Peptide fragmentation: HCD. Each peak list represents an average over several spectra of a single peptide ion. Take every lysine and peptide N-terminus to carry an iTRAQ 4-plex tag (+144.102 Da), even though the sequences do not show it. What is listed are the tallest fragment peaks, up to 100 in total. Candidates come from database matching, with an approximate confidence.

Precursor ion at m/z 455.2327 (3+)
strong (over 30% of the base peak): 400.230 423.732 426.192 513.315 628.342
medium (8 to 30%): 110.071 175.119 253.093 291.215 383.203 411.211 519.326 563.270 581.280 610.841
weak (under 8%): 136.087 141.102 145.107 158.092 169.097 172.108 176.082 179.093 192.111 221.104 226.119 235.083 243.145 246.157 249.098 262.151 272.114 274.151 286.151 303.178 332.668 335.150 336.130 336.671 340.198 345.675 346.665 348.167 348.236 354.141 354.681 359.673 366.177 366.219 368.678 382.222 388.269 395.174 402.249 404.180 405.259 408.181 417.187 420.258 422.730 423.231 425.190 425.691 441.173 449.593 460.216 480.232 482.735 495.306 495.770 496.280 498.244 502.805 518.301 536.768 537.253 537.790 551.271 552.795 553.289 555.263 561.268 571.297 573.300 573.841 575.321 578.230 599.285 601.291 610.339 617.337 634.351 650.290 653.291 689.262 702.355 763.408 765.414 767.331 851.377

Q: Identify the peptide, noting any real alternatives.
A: EHSTHDLPAGR (confidence 0.99)

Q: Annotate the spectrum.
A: imm H (110.071), int PA-28 (141.102), tag ion (145.107), y1-17 (158.092), int PA (169.097), y1 (175.119), int PAG (226.119), a1 (246.157), int HD (253.093), b1 (274.151), y3-17 (286.151), y3 (303.178), int THD-18 (336.130), int THD (354.141), b5-18(2+) (359.673), int HDL (366.177), b5(2+) (368.678), y4-18 (382.222), y7(2+) (383.203), y4 (400.230), b2 (411.211), b6-18(2+) (417.187), b6(2+) (426.192), int STHD (441.173), b3-18 (480.232), b7(2+) (482.735), b3 (498.244), y5 (513.315), y10-18(2+) (536.768), a4 (571.297), b4-18 (581.280), b4 (599.285), y6 (628.342), b6 (851.377)

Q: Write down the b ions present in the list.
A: b1, b2, b3, b4, b5, b6 and b7.